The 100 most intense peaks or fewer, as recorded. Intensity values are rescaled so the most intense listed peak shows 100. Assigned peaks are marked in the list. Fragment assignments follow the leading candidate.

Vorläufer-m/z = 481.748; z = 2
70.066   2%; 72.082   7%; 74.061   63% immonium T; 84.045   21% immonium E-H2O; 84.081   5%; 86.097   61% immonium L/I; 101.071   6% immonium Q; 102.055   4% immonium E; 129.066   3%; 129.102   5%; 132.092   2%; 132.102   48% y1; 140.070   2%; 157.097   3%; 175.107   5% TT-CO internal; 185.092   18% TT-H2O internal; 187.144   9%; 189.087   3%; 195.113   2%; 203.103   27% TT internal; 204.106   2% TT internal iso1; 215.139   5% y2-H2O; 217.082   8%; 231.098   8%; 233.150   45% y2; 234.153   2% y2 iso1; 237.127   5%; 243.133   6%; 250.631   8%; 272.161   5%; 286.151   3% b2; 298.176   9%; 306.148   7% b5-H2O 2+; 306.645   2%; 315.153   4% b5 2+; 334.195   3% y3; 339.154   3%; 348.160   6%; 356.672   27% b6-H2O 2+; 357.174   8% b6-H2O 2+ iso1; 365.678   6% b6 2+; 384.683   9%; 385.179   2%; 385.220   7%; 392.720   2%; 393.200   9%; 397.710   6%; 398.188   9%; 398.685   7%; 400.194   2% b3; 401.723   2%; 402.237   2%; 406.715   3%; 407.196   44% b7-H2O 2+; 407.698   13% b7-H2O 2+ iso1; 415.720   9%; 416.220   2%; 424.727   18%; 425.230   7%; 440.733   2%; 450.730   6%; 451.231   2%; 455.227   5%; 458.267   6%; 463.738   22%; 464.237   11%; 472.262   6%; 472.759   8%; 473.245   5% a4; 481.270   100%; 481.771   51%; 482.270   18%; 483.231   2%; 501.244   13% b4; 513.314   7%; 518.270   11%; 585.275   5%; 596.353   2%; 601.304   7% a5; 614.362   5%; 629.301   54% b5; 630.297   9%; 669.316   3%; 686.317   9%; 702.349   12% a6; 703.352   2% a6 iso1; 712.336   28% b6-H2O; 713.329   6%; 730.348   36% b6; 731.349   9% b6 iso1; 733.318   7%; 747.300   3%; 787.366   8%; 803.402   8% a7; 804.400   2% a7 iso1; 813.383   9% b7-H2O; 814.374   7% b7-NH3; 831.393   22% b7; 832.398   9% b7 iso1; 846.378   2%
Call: RENTQTTI (prob. 0.98)
Modified residues: none | Elemental formula: C38H67N13O16 | Theoretical neutral mass: 961.4829 Da | Share of listed intensity explained: 56% | Backbone bonds with an ion: 6 of 7 | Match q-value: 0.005 | Source protein: Heterogeneous nuclear ribonucleoprotein K (HNRNPK, P61978) | Protein's organism: Homo sapiens | Precursor neutral mass: 961.481 Da

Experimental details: Species sampled: Homo sapiens. Sample details: strain: HMy2.C1R transfected with HLA-B*40:02; material: B lymphoblastoid cells; extract: HLA class I-bound peptides (W6/32 immunoaffinity, acid elution). Enzyme field: none; sample not digested. Measured on Q Exactive (HCD).